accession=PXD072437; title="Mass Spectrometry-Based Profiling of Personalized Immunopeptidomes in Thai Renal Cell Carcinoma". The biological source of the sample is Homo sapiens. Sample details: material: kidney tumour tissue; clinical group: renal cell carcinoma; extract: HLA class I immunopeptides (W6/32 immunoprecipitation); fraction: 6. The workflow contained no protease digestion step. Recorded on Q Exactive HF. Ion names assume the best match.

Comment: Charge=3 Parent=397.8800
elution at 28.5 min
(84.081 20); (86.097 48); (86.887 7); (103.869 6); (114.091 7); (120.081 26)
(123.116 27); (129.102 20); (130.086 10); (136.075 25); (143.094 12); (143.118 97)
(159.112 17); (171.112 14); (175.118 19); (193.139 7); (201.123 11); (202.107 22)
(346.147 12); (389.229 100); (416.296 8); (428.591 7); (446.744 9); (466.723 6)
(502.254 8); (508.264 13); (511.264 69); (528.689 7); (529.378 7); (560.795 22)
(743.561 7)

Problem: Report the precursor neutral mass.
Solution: (m/z − 1.00728) × 3 = 1190.618 Da.

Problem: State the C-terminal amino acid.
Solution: The residue is arginine (R).

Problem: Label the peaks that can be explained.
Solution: 175.118: y1; 508.264: y3; 389.229: y5++; 446.744: y6++; 511.264: y7++; 560.795: y8++; 171.112: b2; 502.254: y7-H2O++; 143.118: a2; 86.097: imm(L/I); 120.081: imm(F)

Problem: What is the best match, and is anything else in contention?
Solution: AVEDLRWFR
Probability correct: 99%

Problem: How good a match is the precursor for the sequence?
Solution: The m/z should be 397.8805 in theory, so the error is -1.2 ppm.

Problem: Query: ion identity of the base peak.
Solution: m/z 389.229 is assigned as y5++, that is, the last 5 residues (LRWFR), charge 2+.

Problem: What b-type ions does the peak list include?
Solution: b2.

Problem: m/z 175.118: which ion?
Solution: m/z 175.118, ion y1, the last residue (R), charge 1+.